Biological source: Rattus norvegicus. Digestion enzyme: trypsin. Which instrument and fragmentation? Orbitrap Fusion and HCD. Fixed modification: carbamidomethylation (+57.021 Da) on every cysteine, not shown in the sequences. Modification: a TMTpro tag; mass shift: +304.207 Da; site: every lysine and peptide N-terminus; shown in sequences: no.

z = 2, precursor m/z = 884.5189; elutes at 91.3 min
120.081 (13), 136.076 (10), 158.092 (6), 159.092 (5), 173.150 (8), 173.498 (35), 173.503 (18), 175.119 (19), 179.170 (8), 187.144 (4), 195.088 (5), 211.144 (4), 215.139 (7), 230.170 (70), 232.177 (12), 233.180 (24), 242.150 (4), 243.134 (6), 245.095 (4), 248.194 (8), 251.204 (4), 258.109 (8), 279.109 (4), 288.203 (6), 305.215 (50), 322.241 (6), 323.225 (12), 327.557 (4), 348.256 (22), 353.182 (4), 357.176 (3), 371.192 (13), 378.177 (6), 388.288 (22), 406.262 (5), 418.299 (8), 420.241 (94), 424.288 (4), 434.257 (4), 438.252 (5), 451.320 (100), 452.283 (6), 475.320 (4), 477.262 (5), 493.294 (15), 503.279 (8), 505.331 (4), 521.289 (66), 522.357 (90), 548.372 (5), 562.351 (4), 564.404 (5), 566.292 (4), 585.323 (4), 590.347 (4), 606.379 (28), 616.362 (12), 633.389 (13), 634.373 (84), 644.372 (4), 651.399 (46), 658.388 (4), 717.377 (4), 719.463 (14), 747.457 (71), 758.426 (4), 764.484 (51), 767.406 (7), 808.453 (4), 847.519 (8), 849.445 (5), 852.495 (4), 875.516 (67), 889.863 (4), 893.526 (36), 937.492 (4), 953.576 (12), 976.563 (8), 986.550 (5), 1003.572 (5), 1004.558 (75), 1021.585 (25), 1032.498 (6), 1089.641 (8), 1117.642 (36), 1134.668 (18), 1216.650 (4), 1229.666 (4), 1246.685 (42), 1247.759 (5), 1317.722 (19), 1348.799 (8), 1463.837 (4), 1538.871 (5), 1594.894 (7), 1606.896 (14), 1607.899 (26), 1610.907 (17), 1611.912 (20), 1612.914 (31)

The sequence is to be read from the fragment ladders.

The precursor m/z of 884.5189 at charge 2+ translates to a neutral mass of 1767.023 Da.

y ladder (C-terminus first), start = water + proton (19.018):
y1 451.320: +432.302 = K(+304.21)
y2 522.357: +71.037 = A
y3 651.399: +129.042 = E
y4 764.484: +113.085 = L/I
y5 893.526: +129.042 = E
y6 1021.585: +128.059 = Q
y7 1134.668: +113.083 = L/I
y8 1247.759: +113.091 = L/I
y9 1348.799: +101.040 = T
MH+ minus the last y ion: 419.23 = D with the terminal +304.21

Here is the b series, read from the N-terminus and starting from a proton (1.007):
b1 420.241: +419.234 = D with the terminal +304.21
b2 521.289: +101.048 = T
b3 634.373: +113.084 = L/I
b4 747.457: +113.084 = L/I
b5 875.516: +128.059 = Q
b6 1004.558: +129.042 = E
b7 1117.642: +113.084 = L/I
b8 1246.685: +129.043 = E
b9 1317.722: +71.037 = A
MH+ minus water minus the last b ion: 432.30 = K(+304.21)

Answer: the peptide is DTLLQELEAK, with calculated mass 1767.028 Da. The steps do not tell L from I, so the letters chosen there are not shown by the ladders.

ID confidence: confident
Matched peaks:
187.144  int. TL-CO
215.139  int. TL
242.150  int. LQ
243.134  int. EL
258.109  int. QE
305.215  tag ion
353.182  int. LQE-H2O
371.192  int. LQE
420.241  b1
451.320  y1
493.294  a2
503.279  b2-H2O
505.331  y2-NH3
521.289  b2
522.357  y2
606.379  a3
616.362  b3-H2O
633.389  y3-H2O
634.373  b3
651.399  y3
719.463  a4
747.457  b4
764.484  y4
847.519  a5
875.516  b5
893.526  y5
976.563  a6
986.550  b6-H2O
1003.572  y6-H2O
1004.558  b6
1021.585  y6
1089.641  a7
1117.642  b7
1134.668  y7
1229.666  b8-NH3
1246.685  b8
1247.759  y8
1317.722  b9
1348.799  y9